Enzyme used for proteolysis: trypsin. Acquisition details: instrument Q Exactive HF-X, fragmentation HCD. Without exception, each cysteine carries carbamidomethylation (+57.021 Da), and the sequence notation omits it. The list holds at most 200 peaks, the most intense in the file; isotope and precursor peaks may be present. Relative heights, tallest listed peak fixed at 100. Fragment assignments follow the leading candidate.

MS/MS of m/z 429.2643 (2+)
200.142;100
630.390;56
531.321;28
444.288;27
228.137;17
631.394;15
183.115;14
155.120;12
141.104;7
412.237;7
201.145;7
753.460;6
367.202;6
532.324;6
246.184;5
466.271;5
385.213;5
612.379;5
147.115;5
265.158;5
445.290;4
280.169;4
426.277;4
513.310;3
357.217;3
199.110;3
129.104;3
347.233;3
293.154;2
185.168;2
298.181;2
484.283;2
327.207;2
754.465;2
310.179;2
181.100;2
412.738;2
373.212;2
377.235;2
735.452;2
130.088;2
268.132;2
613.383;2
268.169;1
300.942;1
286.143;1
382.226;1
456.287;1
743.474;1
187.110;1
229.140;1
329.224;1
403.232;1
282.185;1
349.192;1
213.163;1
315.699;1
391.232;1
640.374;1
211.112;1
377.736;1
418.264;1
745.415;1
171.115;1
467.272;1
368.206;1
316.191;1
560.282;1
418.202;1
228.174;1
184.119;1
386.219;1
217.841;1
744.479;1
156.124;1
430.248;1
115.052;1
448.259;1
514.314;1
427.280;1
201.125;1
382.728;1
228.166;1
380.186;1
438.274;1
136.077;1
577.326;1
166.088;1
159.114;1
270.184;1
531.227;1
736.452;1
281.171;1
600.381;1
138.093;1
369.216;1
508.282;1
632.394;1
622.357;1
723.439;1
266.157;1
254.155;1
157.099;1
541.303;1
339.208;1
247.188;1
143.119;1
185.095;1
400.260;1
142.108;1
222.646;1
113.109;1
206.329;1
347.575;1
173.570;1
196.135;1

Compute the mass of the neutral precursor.
856.514 Da = 2 × (m/z − 1.00728).

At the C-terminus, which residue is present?
Lysine, symbol K.

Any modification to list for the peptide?
The answer is no.

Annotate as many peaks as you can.
147.115 is y1 +K, 246.184 is y2 +V, 347.233 is y3 +T, 444.288 is y4 +P, 222.646 is y4(2+), 531.321 is y5 +S, 630.390 is y6 +V, 315.699 is y6(2+), 743.474 is y7 +I, 228.137 is b2 +NI, 327.207 is b3 +V, 129.104 is y1-H2O, 130.088 is y1-NH3, 228.174 is y2-H2O, 329.224 is y3-H2O, 426.277 is y4-H2O, 513.310 is y5-H2O, 612.379 is y6-H2O, 211.112 is b2-NH3, 310.179 is b3-NH3, 200.142 is a2, 157.099 is int SP-CO, 159.114 is int VS-CO, 171.115 is int PT-CO, 181.100 is int PT-H2O, 183.115 is int TV-H2O, 185.095 is int SP, 185.168 is int IV-CO, 187.110 is int VS, 199.110 is int PT, 201.125 is int TV, 213.163 is int IV, 268.132 is int SPT-H2O, 280.169 is int PTV-H2O, 286.143 is int SPT, 298.181 is int PTV, 385.213 is int VSPT, 184.119 is int TV-H2O 13C, 201.145 is a2 13C, 229.140 is b2 13C, 247.188 is y2 13C, 281.171 is int PTV-H2O 13C, 386.219 is int VSPT 13C, 427.280 is y4-H2O 13C, 445.290 is y4 13C, 514.314 is y5-H2O 13C, 532.324 is y5 13C, 613.383 is y6-H2O 13C, 631.394 is y6 13C, 632.394 is y6 13C2, 744.479 is y7 13C

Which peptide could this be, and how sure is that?
NIVSPTVK - firm

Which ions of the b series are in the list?
b2 and b3.